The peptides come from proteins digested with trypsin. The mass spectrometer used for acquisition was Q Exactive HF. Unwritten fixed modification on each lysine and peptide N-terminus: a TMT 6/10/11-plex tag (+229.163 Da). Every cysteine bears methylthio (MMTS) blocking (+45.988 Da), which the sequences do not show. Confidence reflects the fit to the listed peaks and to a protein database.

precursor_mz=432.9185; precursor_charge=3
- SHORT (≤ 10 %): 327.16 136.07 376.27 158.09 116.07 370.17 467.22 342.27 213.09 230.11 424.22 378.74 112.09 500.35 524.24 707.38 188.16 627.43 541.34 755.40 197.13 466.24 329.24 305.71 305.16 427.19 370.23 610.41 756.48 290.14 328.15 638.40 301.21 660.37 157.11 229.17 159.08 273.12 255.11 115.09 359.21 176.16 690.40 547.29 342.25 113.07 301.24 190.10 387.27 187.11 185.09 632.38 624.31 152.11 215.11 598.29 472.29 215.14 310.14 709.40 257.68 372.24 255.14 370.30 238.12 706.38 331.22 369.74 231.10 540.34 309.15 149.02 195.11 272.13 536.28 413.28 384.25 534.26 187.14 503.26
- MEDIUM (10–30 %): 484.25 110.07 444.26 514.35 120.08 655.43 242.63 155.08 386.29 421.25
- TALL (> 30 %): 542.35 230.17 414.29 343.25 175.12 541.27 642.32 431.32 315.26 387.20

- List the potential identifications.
  IAQITGPPDR
Reliability: confident, 99%

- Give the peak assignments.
  y1 (175.12), y2 (290.14), y3 (387.20), y4 (484.25), y4^2 (242.63), y5 (541.27), y6 (642.32), y7 (755.40), b1 (343.25), b2 (414.29), b3 (542.35), b4 (655.43), b5 (756.48), y1-H2O (157.11), y1-NH3 (158.09), y2-H2O (272.13), y2-NH3 (273.12), y3-NH3 (370.17), y4-H2O (466.24), y4-NH3 (467.22), y5-NH3 (524.24), y6-H2O (624.31), b4-NH3 (638.40), a1 (315.26), a2 (386.29), a3 (514.35), a4 (627.43), internal GP (155.08), internal TG (159.08), internal PD-CO (185.09), internal IT-CO (187.14), internal PP (195.11), internal IT-H2O (197.13), internal PD (213.09), internal IT (215.14), internal PPD (310.14), imm. R-NH3 (112.09), cleaved tag (230.17)

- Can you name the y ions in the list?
  y1, y2, y3, y4, y5, y6 and y7.

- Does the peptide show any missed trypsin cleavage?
  It has none.

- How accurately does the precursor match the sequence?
  Since the calculated m/z is 432.9206, the error works out to -4.9 ppm.

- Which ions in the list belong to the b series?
  b1, b2, b3, b4 and b5.